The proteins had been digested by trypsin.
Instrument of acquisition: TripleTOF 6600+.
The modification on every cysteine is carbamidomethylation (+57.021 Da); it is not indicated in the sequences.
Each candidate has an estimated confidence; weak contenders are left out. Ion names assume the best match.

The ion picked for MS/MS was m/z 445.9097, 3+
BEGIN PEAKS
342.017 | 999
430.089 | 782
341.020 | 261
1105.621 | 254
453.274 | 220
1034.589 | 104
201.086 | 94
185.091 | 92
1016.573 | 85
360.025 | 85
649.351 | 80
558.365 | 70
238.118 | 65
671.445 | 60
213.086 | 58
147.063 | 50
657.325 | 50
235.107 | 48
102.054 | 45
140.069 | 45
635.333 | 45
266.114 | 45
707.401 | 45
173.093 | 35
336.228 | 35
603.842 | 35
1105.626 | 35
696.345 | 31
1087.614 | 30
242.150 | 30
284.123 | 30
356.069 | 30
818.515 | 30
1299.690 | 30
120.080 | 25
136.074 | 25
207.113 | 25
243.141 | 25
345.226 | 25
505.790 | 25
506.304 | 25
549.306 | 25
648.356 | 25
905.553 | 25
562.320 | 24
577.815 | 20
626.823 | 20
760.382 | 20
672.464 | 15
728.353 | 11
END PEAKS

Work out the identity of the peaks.
y5: 558.37
y6 +L: 671.45
y6^2: 336.23
y7 +F: 818.52
y8 +S: 905.55
y8^2: 453.27
y9 +E: 1034.59
y10 +A: 1105.63
y11^2 +T: 603.84
y9-H2O: 1016.57
y10-H2O: 1087.61
b2-H2O: 213.09
b3-H2O: 284.12
a1: 102.05
imm F: 120.08

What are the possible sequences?
ETAESFLSKPVK
Probability: 99%

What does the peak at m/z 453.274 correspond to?
The annotation at m/z 453.274 is y8^2, which stands for the last 8 residues (SFLSKPVK), charge 2+.

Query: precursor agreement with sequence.
The calculated value is m/z 445.9100, and the resulting error is -0.7 ppm.